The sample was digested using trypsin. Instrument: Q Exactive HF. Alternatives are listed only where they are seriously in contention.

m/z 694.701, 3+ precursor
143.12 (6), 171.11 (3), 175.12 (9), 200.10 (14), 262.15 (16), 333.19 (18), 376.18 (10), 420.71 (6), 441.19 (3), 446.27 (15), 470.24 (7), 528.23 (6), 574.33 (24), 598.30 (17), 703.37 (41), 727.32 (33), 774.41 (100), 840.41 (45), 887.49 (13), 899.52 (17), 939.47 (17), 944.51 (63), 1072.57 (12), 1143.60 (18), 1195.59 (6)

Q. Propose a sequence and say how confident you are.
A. SPDLDAQLVAQGIAEQLASR
How sure: 99%
Not ruled out: n/a

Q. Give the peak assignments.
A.
- int. VA-28, 143.12
- int. VA, 171.11
- y1, 175.12
- int. AQ, 200.10
- y2, 262.15
- y3, 333.19
- int. PDLD, 441.19
- y4, 446.27
- b5, 528.23
- y5, 574.33
- y6, 703.37
- b7, 727.32
- y7, 774.41
- b8, 840.41
- y8, 887.49
- b9, 939.47
- y9, 944.51
- y10, 1072.57
- y11, 1143.60
- b12, 1195.59

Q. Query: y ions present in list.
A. y1, y2, y3, y4, y5, y6, y7, y8, y9, y10 and y11.